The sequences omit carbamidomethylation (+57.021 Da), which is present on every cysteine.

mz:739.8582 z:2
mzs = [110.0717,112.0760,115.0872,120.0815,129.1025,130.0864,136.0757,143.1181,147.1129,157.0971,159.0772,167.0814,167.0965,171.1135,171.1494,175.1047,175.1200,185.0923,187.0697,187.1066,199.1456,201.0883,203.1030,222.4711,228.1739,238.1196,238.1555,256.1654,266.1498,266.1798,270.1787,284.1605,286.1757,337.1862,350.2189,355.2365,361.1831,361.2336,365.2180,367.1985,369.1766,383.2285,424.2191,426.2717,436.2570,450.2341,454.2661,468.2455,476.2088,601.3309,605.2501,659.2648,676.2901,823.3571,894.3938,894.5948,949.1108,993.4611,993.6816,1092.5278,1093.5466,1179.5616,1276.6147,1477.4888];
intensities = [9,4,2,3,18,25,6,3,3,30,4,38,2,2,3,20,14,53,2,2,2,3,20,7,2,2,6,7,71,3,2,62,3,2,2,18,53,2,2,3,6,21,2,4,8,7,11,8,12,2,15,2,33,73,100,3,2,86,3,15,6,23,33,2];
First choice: TTPSVVAFAEDGER
Estimated probability: 99%
Formula: C63H99N17O24
Calculated monoisotopic mass: 1477.7049 Da
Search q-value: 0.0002
Protein match: Iron-sulfur cluster biogenesis chaperone, mitochondrial (BJF96_g2420, A0A2J8CSB9)
Residues: 77-90
Taxon: Verticillium dahliae
Stretches of unproven order: G12-E13
Labelled peaks:
894.3938 → y8
993.4611 → y9
823.3571 → y7
266.1498 → PSV-18 internal
284.1605 → PSV internal
361.1831 → y3
185.0923 → b2-18
676.2901 → y6
1276.6147 → y12
1179.5616 → y11
383.2285 → PSVV internal
175.1047 → a2
203.1030 → b2
605.2501 → y5
1092.5278 → y10
175.1200 → y1
476.2088 → y4
454.2661 → PSVVA internal
468.2455 → b5-18
369.1766 → b4-18
159.0772 → GE-28 internal
120.0815 → imm(F)
201.0883 → AE internal
171.1494 → VV-28 internal
143.1181 → VA-28 internal
286.1757 → SVV internal
171.1135 → VA internal
199.1456 → VV internal
601.3309 → PSVVAF internal
270.1787 → VVA internal
659.2648 → y6-17
187.1066 → SV internal
187.0697 → GE internal

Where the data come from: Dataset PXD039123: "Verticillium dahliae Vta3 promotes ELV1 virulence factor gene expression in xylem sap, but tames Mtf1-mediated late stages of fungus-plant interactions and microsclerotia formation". The sample was prepared from Verticillium dahliae JR2. Experimental condition: strain: JR2; material: mycelium; medium: potato dextrose medium; time: 5 days growth; extract: GFP-Trap pull-down eluate. Protease: trypsin. Measurements were performed with Q Exactive HF as the instrument. Multiply charged fragments may be listed at their singly charged m/z, since the data were charge-deconvoluted.